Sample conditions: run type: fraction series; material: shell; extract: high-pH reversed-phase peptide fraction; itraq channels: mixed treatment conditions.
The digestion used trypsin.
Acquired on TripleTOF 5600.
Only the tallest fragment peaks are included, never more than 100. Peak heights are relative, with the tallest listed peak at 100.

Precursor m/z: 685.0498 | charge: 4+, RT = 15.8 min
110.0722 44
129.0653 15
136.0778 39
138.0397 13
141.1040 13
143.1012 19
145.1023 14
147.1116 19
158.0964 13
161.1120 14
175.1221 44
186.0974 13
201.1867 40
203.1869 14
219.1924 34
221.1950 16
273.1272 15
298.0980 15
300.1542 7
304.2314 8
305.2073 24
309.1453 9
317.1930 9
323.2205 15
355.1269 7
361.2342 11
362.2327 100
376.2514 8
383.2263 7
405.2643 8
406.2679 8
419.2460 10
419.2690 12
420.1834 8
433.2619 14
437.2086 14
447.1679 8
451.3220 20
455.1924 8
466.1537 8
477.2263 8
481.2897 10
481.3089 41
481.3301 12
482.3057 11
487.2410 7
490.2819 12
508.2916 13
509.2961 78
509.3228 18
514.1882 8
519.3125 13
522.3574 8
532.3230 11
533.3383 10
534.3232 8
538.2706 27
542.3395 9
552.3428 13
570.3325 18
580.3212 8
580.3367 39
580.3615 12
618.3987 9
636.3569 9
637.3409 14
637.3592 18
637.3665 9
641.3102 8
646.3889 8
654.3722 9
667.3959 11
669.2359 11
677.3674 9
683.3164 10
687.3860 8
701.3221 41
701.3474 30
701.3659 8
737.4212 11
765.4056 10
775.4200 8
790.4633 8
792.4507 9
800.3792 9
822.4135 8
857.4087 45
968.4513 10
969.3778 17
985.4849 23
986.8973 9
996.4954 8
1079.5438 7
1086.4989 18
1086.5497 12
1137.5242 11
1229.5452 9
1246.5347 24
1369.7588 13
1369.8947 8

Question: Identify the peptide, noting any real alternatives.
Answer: [+304.2054]-GFAGQGQEDC[+57.0215]HC[+57.0215]TQGVYTFDR
Confidence: confident

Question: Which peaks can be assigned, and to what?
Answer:
| m/z | ion |
|---|---|
| 175.1221 | y1 |
| 437.2086 | y3 |
| 538.2706 | y4 |
| 701.3221 | y5 |
| 800.3792 | y6 |
| 857.4087 | y7 |
| 985.4849 | y8 |
| 1246.5347 | y10 |
| 986.8973 | y16^2 |
| 362.2327 | b1 |
| 509.2961 | b2 |
| 580.3367 | b3 |
| 637.3592 | b4 |
| 765.4056 | b5 |
| 1079.5438 | b8 |
| 420.1834 | y3-NH3 |
| 683.3164 | y5-H2O |
| 968.4513 | y8-NH3 |
| 1229.5452 | y10-NH3 |
| 481.3089 | a2 |
| 552.3428 | a3 |
| 737.4212 | a5 |
| 129.0653 | int AG |
| 298.0980 | int C[+57.0215]H |
| 110.0722 | imm. H |
| 136.0778 | imm. Y |

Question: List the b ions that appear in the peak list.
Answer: b1, b2, b3, b4, b5 and b8.

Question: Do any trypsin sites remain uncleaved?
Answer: Count: 0.